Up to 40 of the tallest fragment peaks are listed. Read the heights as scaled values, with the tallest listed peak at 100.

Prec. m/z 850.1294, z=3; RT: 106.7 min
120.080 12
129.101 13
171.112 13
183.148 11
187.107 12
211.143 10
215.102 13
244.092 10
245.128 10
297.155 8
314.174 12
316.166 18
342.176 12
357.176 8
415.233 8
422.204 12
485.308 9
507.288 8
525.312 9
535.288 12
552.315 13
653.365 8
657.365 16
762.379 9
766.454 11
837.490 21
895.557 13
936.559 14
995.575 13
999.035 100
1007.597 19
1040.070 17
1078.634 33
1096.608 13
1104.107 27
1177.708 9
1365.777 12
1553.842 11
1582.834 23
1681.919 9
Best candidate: VAGNPLPFAVGC(cam)STVAAVALQHLAGK (confident)
Formula: C114H186N32O32S; Intensity explained: 74%; Bond coverage: 14 of 25; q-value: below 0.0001; From protein: Translation initiation factor sui1 protein (TGME49_211410, S8FCJ4); Residues: 176-201; Neutral mass: 2547.366 Da; Residues whose order the peaks leave open: V1-A2, G3-N4, P5-L6, P7-A9, G11-C12, S13-T14, H22-K26
Ions assigned: 525.312 = y5, 653.365 = y6 +Q, 766.454 = y7 +L, 837.490 = y8 +A, 936.559 = y9 +V, 1007.597 = y10 +A, 1078.634 = y11 +A, 1177.708 = y12 +V, 1365.777 = y14 +ST, 1582.834 = y16 +GC(cam), 1681.919 = y17 +V, 999.035 = y20(2+) +PFA, 1104.107 = y22(2+) +PL, 171.112 = b2 +VA, 342.176 = b4 +GN, 552.315 = b6 +PL, 129.101 = y1-H2O, 187.107 = y2-NH3, 422.204 = b5-NH3, 535.288 = b6-NH3, 183.148 = int PL-CO, 211.143 = int PL, 245.128 = int PF, 316.166 = int PFA, 415.233 = int PFAV, 120.080 = immonium F

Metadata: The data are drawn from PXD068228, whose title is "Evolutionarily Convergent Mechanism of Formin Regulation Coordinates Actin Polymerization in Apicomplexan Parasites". The sample analysed here came from Toxoplasma gondii ME49. Conditions of this sample: strain: ME49; extract: in-gel tryptic digest. The protease here was trypsin. MS instrument: Orbitrap Eclipse.